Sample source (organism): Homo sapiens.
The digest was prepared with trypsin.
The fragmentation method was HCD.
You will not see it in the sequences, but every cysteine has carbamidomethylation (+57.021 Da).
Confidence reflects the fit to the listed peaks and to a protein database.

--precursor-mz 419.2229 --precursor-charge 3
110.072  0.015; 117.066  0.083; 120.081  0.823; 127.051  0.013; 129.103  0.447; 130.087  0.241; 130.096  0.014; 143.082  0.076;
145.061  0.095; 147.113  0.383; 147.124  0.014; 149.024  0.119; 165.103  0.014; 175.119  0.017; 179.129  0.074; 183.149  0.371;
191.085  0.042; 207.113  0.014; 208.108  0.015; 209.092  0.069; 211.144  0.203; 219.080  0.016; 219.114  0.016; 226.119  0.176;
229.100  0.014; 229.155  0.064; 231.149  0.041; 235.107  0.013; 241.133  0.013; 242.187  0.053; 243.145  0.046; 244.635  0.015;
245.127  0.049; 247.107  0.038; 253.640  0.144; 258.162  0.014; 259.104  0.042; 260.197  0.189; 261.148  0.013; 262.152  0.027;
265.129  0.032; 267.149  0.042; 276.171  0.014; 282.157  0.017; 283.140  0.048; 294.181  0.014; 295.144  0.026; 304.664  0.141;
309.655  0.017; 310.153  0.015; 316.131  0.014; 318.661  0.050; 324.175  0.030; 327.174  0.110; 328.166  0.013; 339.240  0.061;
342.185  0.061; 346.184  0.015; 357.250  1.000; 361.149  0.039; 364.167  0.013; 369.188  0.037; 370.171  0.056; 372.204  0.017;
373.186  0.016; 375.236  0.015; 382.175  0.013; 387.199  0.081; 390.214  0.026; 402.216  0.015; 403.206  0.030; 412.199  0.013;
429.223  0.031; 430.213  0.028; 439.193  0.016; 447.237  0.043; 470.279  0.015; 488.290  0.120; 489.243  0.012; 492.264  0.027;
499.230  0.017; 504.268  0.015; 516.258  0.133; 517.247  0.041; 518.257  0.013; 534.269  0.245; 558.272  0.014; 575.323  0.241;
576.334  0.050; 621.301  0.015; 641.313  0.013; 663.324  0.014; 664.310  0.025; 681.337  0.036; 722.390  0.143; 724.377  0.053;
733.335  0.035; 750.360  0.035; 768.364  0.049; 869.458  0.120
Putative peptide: SGNKFFSMPLK
Confidence in the match: very high, 99%
Modified residues: none; Elemental formula: C58H90N14O15S; Matched intensity: 75%; Bond coverage: 10 of 10; From protein: U6 snRNA phosphodiesterase 1 (USB1, Q9BQ65); Protein's organism: Homo sapiens; Neutral mass: 1254.647 Da; Order not shown by the fragments: none
Fragment ions:
m/z 357.250: y3
m/z 120.081: imm(F)
m/z 129.103: y1-H2O
m/z 147.113: y1
m/z 183.149: int PL-CO
m/z 534.269: b5
m/z 130.087: y1-NH3
m/z 575.323: y5
m/z 211.144: int PL
m/z 260.197: y2
m/z 722.390: y6
m/z 516.258: b5-H2O
m/z 488.290: y4
m/z 869.458: y7
m/z 145.061: b2
m/z 117.066: a2
m/z 387.199: b4
m/z 179.129: y3(2+)
m/z 339.240: y3-H2O
m/z 342.185: int MPL
m/z 370.171: b4-NH3
m/z 242.187: y2-H2O
m/z 768.364: b7
m/z 243.145: int NK
m/z 447.237: int GNKF
m/z 259.104: b3
m/z 267.149: int FF-CO
m/z 191.085: int SM-CO
m/z 369.188: b4-H2O
m/z 681.337: b6
m/z 750.360: b7-H2O
m/z 295.144: int FF
m/z 390.214: y10(3+)
m/z 664.310: b6-NH3
m/z 219.080: int SM
m/z 470.279: y4-H2O
m/z 663.324: b6-H2O
m/z 229.100: int MP
m/z 276.171: int KF
m/z 316.131: int SMP
m/z 207.113: int FS-CO
m/z 127.051: b2-H2O
m/z 235.107: int FS
m/z 364.167: int FFS-H2O
m/z 382.175: int FFS